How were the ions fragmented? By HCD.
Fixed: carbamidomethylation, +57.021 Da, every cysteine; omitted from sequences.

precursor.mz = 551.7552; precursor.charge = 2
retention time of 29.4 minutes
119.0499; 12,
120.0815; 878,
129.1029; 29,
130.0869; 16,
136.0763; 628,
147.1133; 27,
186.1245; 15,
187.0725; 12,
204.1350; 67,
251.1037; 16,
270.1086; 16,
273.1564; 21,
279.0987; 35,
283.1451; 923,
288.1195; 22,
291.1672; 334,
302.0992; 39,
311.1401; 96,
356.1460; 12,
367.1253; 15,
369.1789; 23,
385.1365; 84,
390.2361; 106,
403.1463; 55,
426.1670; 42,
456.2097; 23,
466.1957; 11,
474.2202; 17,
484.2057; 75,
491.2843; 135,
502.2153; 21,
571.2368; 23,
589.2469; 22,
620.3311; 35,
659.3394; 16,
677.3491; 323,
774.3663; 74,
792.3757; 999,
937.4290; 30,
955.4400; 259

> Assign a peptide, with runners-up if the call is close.
FYDGETVSGK
Estimated confidence: 0.99
Runners-up: none

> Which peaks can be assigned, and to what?
120.0815 (immonium F); 129.1029 (y1-H2O+); 130.0869 (y1-NH3+); 136.0763 (immonium Y); 147.1133 (y1+); 186.1245 (y2-H2O+); 187.0725 (int(GE)); 204.1350 (y2+); 251.1037 (int(YD-CO)); 270.1086 (int(GET-H2O)); 273.1564 (y3-H2O+); 279.0987 (int(YD)); 283.1451 (a2+); 288.1195 (int(GET)); 291.1672 (y3+); 302.0992 (int(DGE)); 311.1401 (b2+); 390.2361 (y4+); 403.1463 (int(DGET)); 426.1670 (b3+); 491.2843 (y5+); 620.3311 (y6+); 659.3394 (y7-H2O+); 677.3491 (y7+); 774.3663 (y8-H2O+); 792.3757 (y8+); 937.4290 (y9-H2O+); 955.4400 (y9+)